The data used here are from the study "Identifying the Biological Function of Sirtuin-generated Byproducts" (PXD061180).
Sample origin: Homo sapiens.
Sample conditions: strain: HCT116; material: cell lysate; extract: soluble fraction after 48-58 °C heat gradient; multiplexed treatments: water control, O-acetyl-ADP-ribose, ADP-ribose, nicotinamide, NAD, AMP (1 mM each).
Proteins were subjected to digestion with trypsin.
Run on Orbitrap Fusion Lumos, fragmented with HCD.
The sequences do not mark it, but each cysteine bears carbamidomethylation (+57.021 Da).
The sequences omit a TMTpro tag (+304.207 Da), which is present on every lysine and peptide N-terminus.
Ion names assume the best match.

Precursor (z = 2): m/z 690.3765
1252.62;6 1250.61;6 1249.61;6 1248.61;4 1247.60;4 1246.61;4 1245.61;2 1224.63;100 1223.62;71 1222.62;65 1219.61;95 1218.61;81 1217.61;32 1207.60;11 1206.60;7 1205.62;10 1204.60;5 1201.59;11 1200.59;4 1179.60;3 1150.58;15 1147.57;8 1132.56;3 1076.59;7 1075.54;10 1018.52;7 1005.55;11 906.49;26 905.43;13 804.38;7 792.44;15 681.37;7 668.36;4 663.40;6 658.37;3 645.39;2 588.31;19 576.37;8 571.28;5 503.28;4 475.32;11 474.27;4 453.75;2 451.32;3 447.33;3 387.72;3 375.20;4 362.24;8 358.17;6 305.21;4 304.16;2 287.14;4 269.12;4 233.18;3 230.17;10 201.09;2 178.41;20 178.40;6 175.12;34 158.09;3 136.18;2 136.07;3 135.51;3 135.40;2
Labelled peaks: y1 +R = 175.12, y2 +E = 304.16, y3 +A = 375.20, y4 +V = 474.27, y5 +N = 588.31, y7 +SE = 804.38, y8 +T = 905.43, y9 +I = 1018.52, b1 +G = 362.24, b2 +I = 475.32, b3 +T = 576.37, b4 +S = 663.40, b5 +E = 792.44, b6 +N = 906.49, b7 +V = 1005.55, b8 +A = 1076.59, y1-NH3 = 158.09, y2-NH3 = 287.14, y3-NH3 = 358.17, y5-NH3 = 571.28, b4-H2O = 645.39, a2 = 447.33, precursor-H2O 2+ = 681.37, intact tag = 305.21
Suggested sequence: GITSENVAER
Probability correct: 0.99
Next best: none
Modifications: only the fixed ones
Molecular formula: C51[13C]7H99N15[15N]2O21
Error: +0.5 ppm
Source protein: 3-ketoacyl-CoA thiolase, peroxisomal (ACAA1, P09110)
Residues: 182-191
Protein's organism: Homo sapiens
Measured neutral mass: 1378.738 Da
Termini: one end was not made by the enzyme
Residues the ladder does not order: none